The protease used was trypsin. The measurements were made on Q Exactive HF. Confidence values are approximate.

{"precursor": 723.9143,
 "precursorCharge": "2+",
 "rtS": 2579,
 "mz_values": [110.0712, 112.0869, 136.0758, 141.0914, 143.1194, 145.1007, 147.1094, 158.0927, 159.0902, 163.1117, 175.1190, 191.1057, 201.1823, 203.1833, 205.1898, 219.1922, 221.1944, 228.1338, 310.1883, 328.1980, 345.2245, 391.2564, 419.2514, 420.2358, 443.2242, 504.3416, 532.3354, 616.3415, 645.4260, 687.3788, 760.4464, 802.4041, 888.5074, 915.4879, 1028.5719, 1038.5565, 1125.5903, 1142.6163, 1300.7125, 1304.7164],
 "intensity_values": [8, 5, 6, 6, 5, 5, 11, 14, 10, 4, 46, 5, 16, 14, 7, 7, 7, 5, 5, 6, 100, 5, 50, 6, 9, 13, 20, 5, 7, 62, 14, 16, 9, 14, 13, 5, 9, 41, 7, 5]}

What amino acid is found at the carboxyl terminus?
Arginine (R)

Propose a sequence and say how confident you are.
- (+304.21)-NLIDAGVDGLR, very strong, 99%

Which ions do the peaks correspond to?
  345.22 y3
  687.38 y7
  419.25 b1
  175.12 y1
  532.34 b2
  802.40 y8
  760.45 b4
  915.49 y9
  158.09 y1-NH3
  504.34 a2
  1028.57 y10
  443.22 y4-NH3
  888.51 b6
  645.43 b3
  328.20 y3-NH3
  616.34 y6
  391.26 a1
  228.13 AGV internal
  112.09 imm R-NH3

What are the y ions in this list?
y1, y3, y6, y7, y8, y9 and y10.